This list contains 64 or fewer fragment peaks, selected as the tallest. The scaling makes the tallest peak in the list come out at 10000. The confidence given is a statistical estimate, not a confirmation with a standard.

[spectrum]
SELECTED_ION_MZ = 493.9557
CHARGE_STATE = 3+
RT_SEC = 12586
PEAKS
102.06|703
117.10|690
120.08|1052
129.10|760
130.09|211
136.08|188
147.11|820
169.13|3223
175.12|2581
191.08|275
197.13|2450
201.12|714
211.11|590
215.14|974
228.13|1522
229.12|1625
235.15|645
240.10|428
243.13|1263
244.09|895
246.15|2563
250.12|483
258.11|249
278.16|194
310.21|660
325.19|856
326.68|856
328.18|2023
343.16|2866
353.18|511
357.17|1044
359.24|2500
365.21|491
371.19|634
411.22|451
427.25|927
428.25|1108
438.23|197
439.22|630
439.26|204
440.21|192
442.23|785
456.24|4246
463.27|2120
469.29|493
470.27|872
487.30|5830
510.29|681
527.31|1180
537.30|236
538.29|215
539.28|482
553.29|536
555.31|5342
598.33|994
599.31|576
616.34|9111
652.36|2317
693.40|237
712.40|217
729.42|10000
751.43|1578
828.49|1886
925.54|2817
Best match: VQDLVPVLEQIAR - 99%
Mods: none; Chemical formula: C66H114N18O20; Calculated mass: 1478.8457 Da; Mass error: -0.3 ppm; Measured neutral mass: 1478.845 Da; Order not fixed by the main ion series: V1-Q2
Fragment matches: 102.06 is Imm-E | 169.13 is internal-VP-CO | 175.12 is y1 | 197.13 is internal-VP | 201.12 is internal-DL-CO | 211.11 is b2-NH3 | 215.14 is internal-LE-CO | 228.13 is b2 | 229.12 is internal-DL | 240.10 is internal-EQ-H2O | 243.13 is internal-LE | 244.09 is internal-QD | 246.15 is y2 | 258.11 is internal-EQ | 310.21 is internal-LVP | 328.18 is internal-DLV | 343.16 is b3 | 353.18 is internal-LEQ-H2O | 357.17 is internal-QDL | 359.24 is y3 | 365.21 is y6(2+) | 371.19 is internal-LEQ | 428.25 is a4 | 438.23 is b4-H2O | 439.22 is b4-NH3 | 442.23 is internal-EQIA | 456.24 is b4 | 463.27 is y8(2+) | 469.29 is y4-H2O | 470.27 is y4-NH3 | 487.30 is y4 | 527.31 is a5 | 537.30 is b5-H2O | 538.29 is b5-NH3 | 555.31 is b5 | 598.33 is y5-H2O | 599.31 is y5-NH3 | 616.34 is y5 | 652.36 is b6 | 712.40 is y6-NH3 | 729.42 is y6 | 751.43 is b7 | 828.49 is y7 | 925.54 is y8

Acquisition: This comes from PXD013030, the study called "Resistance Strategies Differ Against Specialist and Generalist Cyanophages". Experimental condition: organism: Synechococcus; treatment: cyanophage infection. The digestion used trypsin. Mass spectrometer Q Exactive, fragmentation HCD.